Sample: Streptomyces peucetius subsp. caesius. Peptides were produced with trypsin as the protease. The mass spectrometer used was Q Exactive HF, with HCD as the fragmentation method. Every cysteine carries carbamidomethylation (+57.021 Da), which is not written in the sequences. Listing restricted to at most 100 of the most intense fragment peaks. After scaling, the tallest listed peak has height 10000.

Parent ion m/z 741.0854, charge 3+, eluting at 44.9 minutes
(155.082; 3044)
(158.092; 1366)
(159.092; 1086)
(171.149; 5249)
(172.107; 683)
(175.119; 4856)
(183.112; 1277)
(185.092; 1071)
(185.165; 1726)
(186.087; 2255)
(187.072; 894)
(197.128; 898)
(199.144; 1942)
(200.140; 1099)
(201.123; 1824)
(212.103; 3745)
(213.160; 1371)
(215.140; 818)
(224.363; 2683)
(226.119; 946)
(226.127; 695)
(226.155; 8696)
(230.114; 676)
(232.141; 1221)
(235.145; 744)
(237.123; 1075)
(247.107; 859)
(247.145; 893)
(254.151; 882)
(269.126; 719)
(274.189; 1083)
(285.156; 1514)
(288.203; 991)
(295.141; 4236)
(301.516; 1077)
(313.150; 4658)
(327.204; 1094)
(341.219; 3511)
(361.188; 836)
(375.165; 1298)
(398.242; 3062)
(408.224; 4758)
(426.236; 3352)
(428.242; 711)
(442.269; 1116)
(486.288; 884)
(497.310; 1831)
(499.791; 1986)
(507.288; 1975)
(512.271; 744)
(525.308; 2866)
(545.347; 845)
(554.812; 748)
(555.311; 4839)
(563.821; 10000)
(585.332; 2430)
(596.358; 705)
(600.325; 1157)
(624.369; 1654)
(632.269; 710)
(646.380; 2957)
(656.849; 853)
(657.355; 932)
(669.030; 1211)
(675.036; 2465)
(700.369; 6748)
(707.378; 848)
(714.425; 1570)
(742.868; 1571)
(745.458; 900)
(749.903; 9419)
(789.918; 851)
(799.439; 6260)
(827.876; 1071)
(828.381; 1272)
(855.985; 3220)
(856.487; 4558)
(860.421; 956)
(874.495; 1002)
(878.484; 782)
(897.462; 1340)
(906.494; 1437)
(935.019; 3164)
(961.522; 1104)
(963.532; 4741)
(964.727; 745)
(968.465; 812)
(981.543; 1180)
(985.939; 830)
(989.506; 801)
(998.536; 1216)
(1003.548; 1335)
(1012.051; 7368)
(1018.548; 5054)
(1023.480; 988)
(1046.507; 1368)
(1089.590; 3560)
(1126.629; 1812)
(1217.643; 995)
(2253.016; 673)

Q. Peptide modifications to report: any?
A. No, nothing to report.

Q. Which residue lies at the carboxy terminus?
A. R = arginine.

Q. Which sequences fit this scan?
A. VVPGGTLVVSADQPGAVELTRR [99%]

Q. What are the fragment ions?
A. y_1-NH3 at 158.092; a_2 at 171.149; y_1 at 175.119; b_2 at 199.144; internal PGG at 212.103; internal PGA at 226.119; internal VPG at 254.151; internal PGGT at 313.150; internal PGGTL at 426.236; y_9++ at 499.791; internal PGGTLV at 525.308; y_4 at 545.347; y_10-H2O++ at 554.812; y_10-NH3++ at 555.311; y_10++ at 563.821; b_7 at 624.369; y_12++ at 656.849; y_5-NH3 at 657.355; y_20+++ at 675.036; y_13++ at 700.369; y_14++ at 749.903; y_15++ at 799.439; y_16++ at 855.985; y_16++ isotope at 856.487; y_17++ at 906.494; y_18++ at 935.019; y_19++ at 963.532; y_9-NH3 at 981.543; y_20-NH3++ at 1003.548; y_20++ at 1012.051; y_10 at 1126.629
Likely interfering peptide: YTQAGSEVSTLLGR (2+, m/z 741.39): y_2 at 232.141; y_7 at 745.458; y_8 at 874.495; y_10 at 1018.548; y_11 at 1089.590; y_12 at 1217.643